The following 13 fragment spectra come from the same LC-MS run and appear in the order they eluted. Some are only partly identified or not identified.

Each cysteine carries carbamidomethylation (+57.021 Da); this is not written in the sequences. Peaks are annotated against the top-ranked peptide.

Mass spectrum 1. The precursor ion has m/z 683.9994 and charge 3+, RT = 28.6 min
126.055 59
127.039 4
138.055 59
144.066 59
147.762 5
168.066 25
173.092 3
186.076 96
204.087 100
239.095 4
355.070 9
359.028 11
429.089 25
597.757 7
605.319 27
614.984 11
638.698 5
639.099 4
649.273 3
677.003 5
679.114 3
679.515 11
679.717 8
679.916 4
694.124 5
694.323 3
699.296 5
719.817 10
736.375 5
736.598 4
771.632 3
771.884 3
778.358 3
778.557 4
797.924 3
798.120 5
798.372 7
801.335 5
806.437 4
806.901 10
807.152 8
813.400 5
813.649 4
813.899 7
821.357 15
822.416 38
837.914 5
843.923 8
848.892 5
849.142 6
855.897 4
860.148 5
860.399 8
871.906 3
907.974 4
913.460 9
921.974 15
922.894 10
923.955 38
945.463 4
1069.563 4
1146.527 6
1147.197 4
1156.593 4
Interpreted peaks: none
Proposed peptide: unknown

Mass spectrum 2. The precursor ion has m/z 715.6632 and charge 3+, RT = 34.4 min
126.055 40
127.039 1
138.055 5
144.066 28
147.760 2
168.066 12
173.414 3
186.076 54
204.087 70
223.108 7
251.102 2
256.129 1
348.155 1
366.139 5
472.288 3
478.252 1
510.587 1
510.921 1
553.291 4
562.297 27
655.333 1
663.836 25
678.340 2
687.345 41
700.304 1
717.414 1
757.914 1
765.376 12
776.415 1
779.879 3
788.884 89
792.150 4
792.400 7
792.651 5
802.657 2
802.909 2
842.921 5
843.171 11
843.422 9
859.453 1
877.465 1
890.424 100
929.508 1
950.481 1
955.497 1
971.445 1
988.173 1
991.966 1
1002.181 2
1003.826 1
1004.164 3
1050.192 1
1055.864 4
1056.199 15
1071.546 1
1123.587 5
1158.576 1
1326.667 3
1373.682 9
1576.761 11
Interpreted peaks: {"y4": 472.288, "y9": 955.497, "y9^2": 478.252, "y11": 1123.587, "y11^2": 562.297, "b2": 251.102, "b3": 348.155, "b7": 700.304, "y11-H2O^2": 553.291, "a2": 223.108, "HexNAc fragment oxonium": 138.055, "HexNAc fragment oxonium": 144.066, "HexNAc-2H2O oxonium": 168.066, "HexNAc-H2O oxonium": 186.076, "HexNAc oxonium": 204.087, "HexHexNAc oxonium": 366.139, "Y0^2": 687.345, "Y1^2": 788.884, "Y0": 1373.682, "Y1": 1576.761, "internal PAS": 256.129}
Proposed peptide: SYPASGHTTPLSR, carrying O-linked sugar of composition HexNAc3Hex1 (+771.291 Da) at an undetermined site - 0.90

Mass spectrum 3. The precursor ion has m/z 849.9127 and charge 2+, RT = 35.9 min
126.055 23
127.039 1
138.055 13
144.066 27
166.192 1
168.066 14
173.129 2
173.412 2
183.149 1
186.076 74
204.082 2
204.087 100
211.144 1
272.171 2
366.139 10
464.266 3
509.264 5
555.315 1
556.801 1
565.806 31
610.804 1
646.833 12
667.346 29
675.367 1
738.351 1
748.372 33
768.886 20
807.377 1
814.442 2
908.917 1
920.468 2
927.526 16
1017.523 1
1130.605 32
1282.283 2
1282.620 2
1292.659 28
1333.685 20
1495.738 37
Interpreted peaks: {"y2": 272.171, "y8": 814.442, "b2": 211.144, "b6": 555.315, "a2": 183.149, "HexNAc fragment oxonium": 138.055, "HexNAc fragment oxonium": 144.066, "HexNAc-2H2O oxonium": 168.066, "HexNAc-H2O oxonium": 186.076, "HexNAc oxonium": 204.087, "HexHexNAc oxonium": 366.139, "Y0^2": 464.266, "Y1^2": 565.806, "Y0": 927.526, "Y1": 1130.605}
Proposed peptide: LPSSAVTPR, carrying O-linked sugar of composition HexNAc3Hex1 (+771.291 Da) at an undetermined site - 0.90

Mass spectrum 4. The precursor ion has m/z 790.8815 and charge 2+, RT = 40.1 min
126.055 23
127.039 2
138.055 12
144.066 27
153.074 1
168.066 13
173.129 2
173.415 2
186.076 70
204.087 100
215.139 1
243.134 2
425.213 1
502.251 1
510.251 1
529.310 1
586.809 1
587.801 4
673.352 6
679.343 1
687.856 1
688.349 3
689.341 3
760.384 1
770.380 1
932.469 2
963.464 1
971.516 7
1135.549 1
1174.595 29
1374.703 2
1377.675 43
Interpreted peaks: none
Proposed peptide: unidentified

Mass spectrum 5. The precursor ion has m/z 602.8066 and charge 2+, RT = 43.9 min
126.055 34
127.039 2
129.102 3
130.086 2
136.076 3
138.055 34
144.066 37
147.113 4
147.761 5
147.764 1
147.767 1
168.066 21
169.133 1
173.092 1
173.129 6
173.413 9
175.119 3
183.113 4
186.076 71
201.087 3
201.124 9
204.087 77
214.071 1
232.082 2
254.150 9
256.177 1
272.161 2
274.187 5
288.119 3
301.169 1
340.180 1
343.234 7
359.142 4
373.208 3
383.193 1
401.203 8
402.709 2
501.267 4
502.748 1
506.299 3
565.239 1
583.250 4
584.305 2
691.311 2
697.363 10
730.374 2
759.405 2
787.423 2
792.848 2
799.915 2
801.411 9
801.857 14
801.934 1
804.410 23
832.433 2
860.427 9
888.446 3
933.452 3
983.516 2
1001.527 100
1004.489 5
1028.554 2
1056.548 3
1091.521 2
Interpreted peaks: {"y1": 175.119, "y2": 274.187, "y5^2": 301.169, "y6": 730.374, "y7": 801.411, "y8": 888.446, "b2": 201.124, "b3": 272.161, "b4": 401.203, "y2-H2O": 256.177, "y5-NH3": 584.305, "b2-H2O": 183.113, "b3-H2O": 254.150, "b4-H2O": 383.193, "a2": 173.129, "a4": 373.208, "HexNAc fragment oxonium": 138.055, "HexNAc fragment oxonium": 144.066, "HexNAc-2H2O oxonium": 168.066, "HexNAc-H2O oxonium": 186.076, "HexNAc oxonium": 204.087, "Y0^2": 501.267, "Y0": 1001.527, "internal AE-CO": 173.092, "internal AE": 201.087, "internal SAE": 288.119}
Proposed peptide: LSAEPTEVR with O-linked sugar of composition HexNAc1 (+203.079 Da) (unlocalised) - 0.90

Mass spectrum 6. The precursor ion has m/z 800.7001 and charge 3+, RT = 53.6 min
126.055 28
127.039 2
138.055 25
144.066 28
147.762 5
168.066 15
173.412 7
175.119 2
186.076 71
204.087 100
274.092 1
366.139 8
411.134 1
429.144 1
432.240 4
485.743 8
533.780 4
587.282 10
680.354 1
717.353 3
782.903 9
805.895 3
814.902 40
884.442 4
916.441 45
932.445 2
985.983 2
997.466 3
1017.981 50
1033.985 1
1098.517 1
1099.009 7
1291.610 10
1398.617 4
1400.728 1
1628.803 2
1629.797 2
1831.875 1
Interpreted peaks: none
Proposed peptide: no reliable match

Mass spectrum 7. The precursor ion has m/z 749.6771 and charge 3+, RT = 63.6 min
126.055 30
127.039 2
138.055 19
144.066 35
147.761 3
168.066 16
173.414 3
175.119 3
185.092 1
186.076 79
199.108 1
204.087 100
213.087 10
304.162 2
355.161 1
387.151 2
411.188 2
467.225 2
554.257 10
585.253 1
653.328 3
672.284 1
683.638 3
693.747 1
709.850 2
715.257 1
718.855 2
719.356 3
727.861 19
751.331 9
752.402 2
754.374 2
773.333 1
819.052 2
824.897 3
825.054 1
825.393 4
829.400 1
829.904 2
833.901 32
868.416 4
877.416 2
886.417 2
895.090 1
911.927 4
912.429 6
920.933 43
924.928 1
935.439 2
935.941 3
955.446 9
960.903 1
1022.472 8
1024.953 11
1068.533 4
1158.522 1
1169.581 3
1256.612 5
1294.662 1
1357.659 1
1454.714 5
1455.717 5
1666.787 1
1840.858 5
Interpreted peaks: {"y1": 175.119, "y2": 304.162, "y3": 467.225, "y4": 554.257, "y5": 653.328, "y6": 754.374, "y7": 868.416, "y8": 955.446, "y9": 1068.533, "y10": 1169.581, "y11": 1256.612, "y12": 1357.659, "y13": 1454.714, "y13^2": 727.861, "y15": 1666.787, "y15^2": 833.901, "y16^2": 877.416, "b4": 387.151, "b6": 585.253, "b7": 672.284, "b8": 773.333, "b9": 886.417, "y13-H2O^2": 718.855, "y15-H2O^2": 824.897, "y15-NH3^2": 825.393, "HexNAc fragment oxonium": 138.055, "HexNAc fragment oxonium": 144.066, "HexNAc-2H2O oxonium": 168.066, "HexNAc-H2O oxonium": 186.076, "HexNAc oxonium": 204.087, "Y0^2": 920.933, "Y1^2": 1022.472, "Y0": 1840.858, "internal SP": 185.092, "internal PT": 199.108, "internal PD": 213.087, "internal PDPT": 411.188, "y13-H2O^2 13C": 719.356, "y13 13C": 1455.717}
Proposed peptide: SSPDPTSTLSNTVSYER with O-linked sugar of composition HexNAc2 (+406.159 Da) (unlocalised) - 0.90

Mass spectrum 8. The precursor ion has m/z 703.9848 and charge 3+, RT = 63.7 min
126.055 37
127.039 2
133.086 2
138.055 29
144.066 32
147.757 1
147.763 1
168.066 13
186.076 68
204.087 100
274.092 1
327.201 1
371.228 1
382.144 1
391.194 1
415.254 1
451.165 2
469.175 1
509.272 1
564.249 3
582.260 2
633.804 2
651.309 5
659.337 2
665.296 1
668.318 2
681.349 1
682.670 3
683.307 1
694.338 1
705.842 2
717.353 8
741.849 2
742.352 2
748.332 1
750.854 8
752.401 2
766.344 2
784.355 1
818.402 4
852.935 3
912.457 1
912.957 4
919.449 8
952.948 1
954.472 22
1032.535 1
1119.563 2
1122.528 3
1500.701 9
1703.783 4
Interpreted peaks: {"y3": 391.194, "y6": 717.353, "y7": 818.402, "y8": 919.449, "y9": 1032.535, "y10": 1119.563, "y11^2": 633.804, "b3": 382.144, "b4": 469.175, "b5": 582.260, "b6": 683.307, "b7": 784.355, "b4-H2O": 451.165, "b5-H2O": 564.249, "b6-H2O": 665.296, "b7-H2O": 766.344, "HexNAc fragment oxonium": 138.055, "HexNAc fragment oxonium": 144.066, "HexNAc-2H2O oxonium": 168.066, "HexNAc-H2O oxonium": 186.076, "HexNAc oxonium": 204.087, "Y0^2": 750.854, "Y0": 1500.701, "Y1": 1703.783}
Proposed peptide: SFM[Oxidation]SLTTPTQSER plus O-linked sugar of composition HexNAc3 (+609.238 Da), site not determined - 0.90

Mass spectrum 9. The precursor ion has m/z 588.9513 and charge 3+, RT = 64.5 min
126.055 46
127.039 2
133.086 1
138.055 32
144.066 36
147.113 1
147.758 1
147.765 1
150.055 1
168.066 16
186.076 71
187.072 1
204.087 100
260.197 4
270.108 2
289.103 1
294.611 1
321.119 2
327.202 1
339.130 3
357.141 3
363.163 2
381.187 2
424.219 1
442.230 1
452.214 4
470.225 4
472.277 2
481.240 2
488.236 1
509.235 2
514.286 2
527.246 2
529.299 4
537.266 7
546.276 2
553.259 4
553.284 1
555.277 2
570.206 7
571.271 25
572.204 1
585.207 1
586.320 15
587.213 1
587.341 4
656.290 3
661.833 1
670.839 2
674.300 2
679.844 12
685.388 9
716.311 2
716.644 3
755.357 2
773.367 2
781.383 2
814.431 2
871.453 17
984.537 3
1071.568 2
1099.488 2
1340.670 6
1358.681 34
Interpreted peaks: {"y1": 147.113, "y2": 260.197, "y4": 472.277, "y5": 529.299, "y6": 586.320, "y7": 685.388, "y8": 814.431, "y9": 871.453, "y10": 984.537, "y11": 1071.568, "b2": 187.072, "b5": 488.236, "b7": 674.300, "b8": 773.367, "b12": 1099.488, "b3-H2O": 270.108, "b4-H2O": 357.141, "b5-H2O": 470.225, "b6-H2O": 527.246, "b7-H2O": 656.290, "b8-H2O": 755.357, "HexNAc fragment oxonium": 138.055, "HexNAc fragment oxonium": 144.066, "HexNAc-2H2O oxonium": 168.066, "HexNAc-H2O oxonium": 186.076, "HexNAc oxonium": 204.087, "Y0^2": 679.844, "Y1^2": 781.383, "Y0": 1358.681}
Proposed peptide: EGTSLGEVGGPDLK with O-linked sugar of composition HexNAc2 (+406.159 Da) (unlocalised) - 0.90

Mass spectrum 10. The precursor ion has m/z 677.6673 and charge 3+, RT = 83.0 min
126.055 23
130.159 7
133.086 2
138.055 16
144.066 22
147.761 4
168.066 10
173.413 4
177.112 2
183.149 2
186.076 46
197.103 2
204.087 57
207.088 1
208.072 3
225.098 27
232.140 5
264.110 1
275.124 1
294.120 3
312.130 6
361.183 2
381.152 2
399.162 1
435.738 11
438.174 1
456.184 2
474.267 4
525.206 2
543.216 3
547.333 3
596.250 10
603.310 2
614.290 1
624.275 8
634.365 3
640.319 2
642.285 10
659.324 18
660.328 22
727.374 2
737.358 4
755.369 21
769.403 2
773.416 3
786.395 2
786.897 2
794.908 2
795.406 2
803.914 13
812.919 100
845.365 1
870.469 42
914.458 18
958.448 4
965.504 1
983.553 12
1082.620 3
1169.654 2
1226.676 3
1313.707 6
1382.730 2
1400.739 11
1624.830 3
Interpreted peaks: {"y2": 232.140, "y3": 361.183, "y4": 474.267, "y5": 603.310, "y6": 660.328, "y7": 773.416, "y8": 870.469, "y8^2": 435.738, "y9": 983.553, "y10": 1082.620, "y11": 1169.654, "y12": 1226.676, "y13": 1313.707, "y14": 1400.739, "y15^2": 769.403, "b2": 225.098, "b3": 312.130, "b4": 399.162, "b5": 456.184, "b6": 543.216, "b7": 642.285, "b8": 755.369, "b10": 965.504, "y14-H2O": 1382.730, "b2-H2O": 207.088, "b3-H2O": 294.120, "b4-H2O": 381.152, "b5-H2O": 438.174, "b6-H2O": 525.206, "b7-H2O": 624.275, "b8-H2O": 737.358, "a2": 197.103, "a7": 614.290, "a8": 727.374, "HexNAc fragment oxonium": 138.055, "HexNAc fragment oxonium": 144.066, "HexNAc-2H2O oxonium": 168.066, "HexNAc-H2O oxonium": 186.076, "HexNAc oxonium": 204.087, "Y0^2": 812.919, "Y1^2": 914.458, "Y0": 1624.830}
Proposed peptide: SHSSGSVLPLGELEGR plus O-linked sugar of composition HexNAc2 (+406.159 Da), site not determined - 0.90

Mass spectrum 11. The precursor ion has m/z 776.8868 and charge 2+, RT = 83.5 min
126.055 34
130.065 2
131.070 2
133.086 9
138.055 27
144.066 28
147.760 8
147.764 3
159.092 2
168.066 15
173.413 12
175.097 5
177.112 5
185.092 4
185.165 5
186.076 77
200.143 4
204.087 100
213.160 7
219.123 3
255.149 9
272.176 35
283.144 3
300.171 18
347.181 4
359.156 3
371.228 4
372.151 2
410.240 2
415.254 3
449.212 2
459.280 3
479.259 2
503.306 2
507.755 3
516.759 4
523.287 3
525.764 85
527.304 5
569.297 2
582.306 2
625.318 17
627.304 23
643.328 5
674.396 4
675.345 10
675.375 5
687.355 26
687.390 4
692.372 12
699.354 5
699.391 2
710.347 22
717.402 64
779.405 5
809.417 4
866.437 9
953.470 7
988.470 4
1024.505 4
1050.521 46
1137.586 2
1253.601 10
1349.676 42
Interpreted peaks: {"y6": 692.372, "y7": 779.405, "y8": 866.437, "y9": 953.470, "y10": 1050.521, "y10^2": 525.764, "y11^2": 582.306, "b2": 300.171, "y6-NH3": 675.345, "y10-H2O^2": 516.759, "a2": 272.176, "HexNAc fragment oxonium": 138.055, "HexNAc fragment oxonium": 144.066, "HexNAc-2H2O oxonium": 168.066, "HexNAc-H2O oxonium": 186.076, "HexNAc oxonium": 204.087, "Y0": 1349.676, "internal PS": 185.092, "internal PSSS": 359.156, "W immonium": 159.092}
Proposed peptide: WLPSSSPVTGYR with O-linked sugar of composition HexNAc1 (+203.079 Da) (unlocalised) - 0.90

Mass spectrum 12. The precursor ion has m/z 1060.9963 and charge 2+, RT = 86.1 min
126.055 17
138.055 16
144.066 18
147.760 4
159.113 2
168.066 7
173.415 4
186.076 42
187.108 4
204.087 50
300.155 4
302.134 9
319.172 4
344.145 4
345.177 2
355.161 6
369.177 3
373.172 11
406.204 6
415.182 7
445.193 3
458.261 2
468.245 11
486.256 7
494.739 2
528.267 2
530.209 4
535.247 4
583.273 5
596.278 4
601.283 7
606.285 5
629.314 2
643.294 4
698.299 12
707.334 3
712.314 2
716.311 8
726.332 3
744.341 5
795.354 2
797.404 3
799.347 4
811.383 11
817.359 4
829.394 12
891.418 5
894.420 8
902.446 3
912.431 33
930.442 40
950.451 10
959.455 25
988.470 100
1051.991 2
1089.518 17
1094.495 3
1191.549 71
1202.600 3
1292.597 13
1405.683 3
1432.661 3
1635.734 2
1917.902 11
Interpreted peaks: {"y3": 319.172, "y4": 406.204, "y5": 535.247, "y6": 606.285, "y7": 707.334, "y9": 891.418, "y10": 988.470, "y10^2": 494.739, "y11": 1089.518, "y12": 1202.600, "y14": 1432.661, "b2": 187.108, "b3": 302.134, "b4": 373.172, "b5": 486.256, "b6": 601.283, "b7": 716.311, "b8": 829.394, "b9": 930.442, "b4-H2O": 355.161, "b5-H2O": 468.245, "b6-H2O": 583.273, "b7-H2O": 698.299, "b8-H2O": 811.383, "b9-H2O": 912.431, "a2": 159.113, "a4": 345.177, "a5": 458.261, "a9": 902.446, "HexNAc fragment oxonium": 138.055, "HexNAc fragment oxonium": 144.066, "HexNAc-2H2O oxonium": 168.066, "HexNAc-H2O oxonium": 186.076, "HexNAc oxonium": 204.087, "Y0^2": 959.455, "Y0": 1917.902, "internal DAL": 300.155, "internal LDD": 344.145, "internal DALD": 415.182, "internal DDLT": 445.193}
Proposed peptide: SVDALDDLTPPSTAESGSR with O-linked sugar of composition HexNAc1 (+203.079 Da) (unlocalised) - 0.90

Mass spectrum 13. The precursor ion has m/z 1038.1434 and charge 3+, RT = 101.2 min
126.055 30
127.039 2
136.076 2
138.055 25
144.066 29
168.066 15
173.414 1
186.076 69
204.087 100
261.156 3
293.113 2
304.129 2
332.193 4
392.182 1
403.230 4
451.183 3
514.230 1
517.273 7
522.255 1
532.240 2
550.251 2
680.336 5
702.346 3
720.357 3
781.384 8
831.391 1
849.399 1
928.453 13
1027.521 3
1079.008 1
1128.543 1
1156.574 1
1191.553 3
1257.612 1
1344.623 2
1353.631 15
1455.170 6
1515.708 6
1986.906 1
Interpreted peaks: {"y2": 261.156, "y3": 332.193, "y4": 403.230, "y5": 517.273, "y6": 680.336, "y7": 781.384, "y8": 928.453, "y9": 1027.521, "y10": 1156.574, "y11": 1257.612, "y14": 1515.708, "y18": 1986.906, "y20^2": 1079.008, "y21^2": 1128.543, "b4": 451.183, "b5": 550.251, "b7": 720.357, "b8": 849.399, "b11": 1191.553, "b3-H2O": 304.129, "b5-H2O": 532.240, "b7-H2O": 702.346, "b8-H2O": 831.391, "a5": 522.255, "HexNAc fragment oxonium": 138.055, "HexNAc fragment oxonium": 144.066, "HexNAc-2H2O oxonium": 168.066, "HexNAc-H2O oxonium": 186.076, "HexNAc oxonium": 204.087, "Y1^2": 1455.170, "internal YE": 293.113, "internal YEV": 392.182, "Y immonium": 136.076}
Proposed peptide: GTYEVGLEDNIGSNTEVFTYNAANK, carrying O-linked sugar of composition HexNAc2 (+406.159 Da) at an undetermined site - 0.90

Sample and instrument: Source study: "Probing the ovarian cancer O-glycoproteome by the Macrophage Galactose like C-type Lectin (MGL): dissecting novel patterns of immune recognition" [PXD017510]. The sample originates from Homo sapiens. Cell lysate or neuraminidase-treated conditioned medium digested with trypsin, C18 cleanup, neuraminidase, VVA lectin weak affinity chromatography enrichment of Tn glycopeptides, StageTip desalting; nanoLC Orbitrap Fusion with top-5 HCD and ETD fragmentation. Sample conditions: strain: OVCAR-3; material: secretome (conditioned culture medium); genotype: COSMC knockout (SimpleCell); medium: RPMI 1640 with 10% fetal calf serum; health: ovarian cancer; extract: VVA lectin weak affinity chromatography Tn-glycopeptide enrichment. Peptides were produced with trypsin as the protease. Recorded with HCD fragmentation (instrument: Orbitrap Fusion).